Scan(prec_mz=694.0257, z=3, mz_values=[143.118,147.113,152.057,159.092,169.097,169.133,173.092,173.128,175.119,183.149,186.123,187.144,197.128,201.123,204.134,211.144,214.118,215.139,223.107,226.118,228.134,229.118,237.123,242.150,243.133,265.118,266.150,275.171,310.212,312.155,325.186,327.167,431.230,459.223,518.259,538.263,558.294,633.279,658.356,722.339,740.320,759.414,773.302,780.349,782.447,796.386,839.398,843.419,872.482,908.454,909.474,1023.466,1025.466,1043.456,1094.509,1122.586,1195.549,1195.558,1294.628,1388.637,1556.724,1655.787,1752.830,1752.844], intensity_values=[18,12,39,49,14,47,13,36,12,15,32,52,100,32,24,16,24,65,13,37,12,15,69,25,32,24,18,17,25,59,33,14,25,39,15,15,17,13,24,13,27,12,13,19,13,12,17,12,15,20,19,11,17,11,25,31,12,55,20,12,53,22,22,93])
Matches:
1. ITLPVDFVTADKFDENAK(cam) (65%)
2. ITLPVDFVTADKFDE(cam)NAK (5%)
Localization is not certain.
Precursor neutral mass: 2079.055 Da
Interpreted peaks for the leading candidate: [(186.123, "y1-H2O"), (187.144, "a2"), (197.128, "b2-H2O"), (204.134, "y1"), (215.139, "b2"), (275.171, "y2"), (310.212, "b3-H2O"), (312.155, "int. PVD"), (459.223, "int. PVDF"), (518.259, "y4"), (558.294, "int. PVDFV"), (633.279, "y5"), (780.349, "y6"), (908.454, "y7"), (1023.466, "y8"), (1094.509, "y9"), (1195.558, "y10"), (1294.628, "y11"), (1556.724, "y13"), (1655.787, "y14"), (1752.844, "y15")]

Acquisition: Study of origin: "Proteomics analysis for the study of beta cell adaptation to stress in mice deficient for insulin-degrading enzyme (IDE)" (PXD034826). Sample from Mus musculus. Recorded for this sample: strain: NOD; material: pancreatic islets. The digesting enzyme was trypsin. What were the spectra measured on? timsTOF. The software merged each recognised isotope cluster into one peak at charge 1.